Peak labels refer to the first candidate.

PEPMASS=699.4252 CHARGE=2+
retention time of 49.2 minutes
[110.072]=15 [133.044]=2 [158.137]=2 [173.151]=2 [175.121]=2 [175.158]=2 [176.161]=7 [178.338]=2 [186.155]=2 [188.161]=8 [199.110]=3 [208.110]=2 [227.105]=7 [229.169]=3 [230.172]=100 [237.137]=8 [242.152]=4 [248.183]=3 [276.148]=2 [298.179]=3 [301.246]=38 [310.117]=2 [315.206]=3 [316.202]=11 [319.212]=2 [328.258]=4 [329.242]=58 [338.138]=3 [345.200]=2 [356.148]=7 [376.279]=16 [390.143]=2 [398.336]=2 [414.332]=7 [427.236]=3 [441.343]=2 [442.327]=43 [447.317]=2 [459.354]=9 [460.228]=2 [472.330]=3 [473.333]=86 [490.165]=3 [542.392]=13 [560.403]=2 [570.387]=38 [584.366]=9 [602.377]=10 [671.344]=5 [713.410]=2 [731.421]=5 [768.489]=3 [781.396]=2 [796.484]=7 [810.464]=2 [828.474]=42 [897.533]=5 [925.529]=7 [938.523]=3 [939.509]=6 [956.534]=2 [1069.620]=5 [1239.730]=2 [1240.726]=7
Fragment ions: y(1) +K[TMT6plex] (376.279), y(2) +P (473.333), y(3) +E (602.377), y(4) +E (731.421), y(5) +P (828.474), y(6) +Q (956.534), y(7) +L (1069.620), b(1) +[TMT6plex]-V (329.242), b(2) +L (442.327), b(3) +Q (570.387), b(5) +PE (796.484), b(6) +E (925.529), y(3)-H2O (584.366), y(4)-H2O (713.410), y(5)-H2O (810.464), y(6)-H2O (938.523), y(6)-NH3 (939.509), a(1) (301.246), a(2) (414.332), a(3) (542.392), a(5) (768.489), a(6) (897.533), internal PE-CO (199.110), internal PE (227.105), internal LQ (242.152), internal PEE-H2O (338.138), internal PEE (356.148), whole tag (230.172)
Candidate sequences:
1) [TMT6plex]-VLQPEEPK[TMT6plex] (firm, 99%)
Modifications: a TMT 6/10/11-plex tag on the N-terminus and a TMT 6/10/11-plex tag on K8; Calculated mass: 1396.8332 Da; Explained intensity: 80%; Cleavages seen: 7 of 7; Neutral mass: 1396.836 Da; Peptide ends: one end was not made by the enzyme; Stretches of unproven order: none

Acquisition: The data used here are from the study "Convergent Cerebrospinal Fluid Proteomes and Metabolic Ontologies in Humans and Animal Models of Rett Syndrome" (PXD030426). Species listed for the study: Homo sapiens and Rattus norvegicus. The study compares proteomes of wild type and Mecp2 knockout rat cortex, hippocampus and cerebrospinal fluid at postnatal day 25, cerebrospinal fluid of Rett syndrome patients before and after recombinant IGF-1 treatment, and LUHMES neurons carrying Mecp2 knockout or disease-associated point mutations. Tissue and cell samples were TMT-labelled; cerebrospinal fluid was measured label-free. Only two TMT pooled runs are deposited here. The digest was prepared with trypsin. Measured on Orbitrap Fusion Lumos (HCD).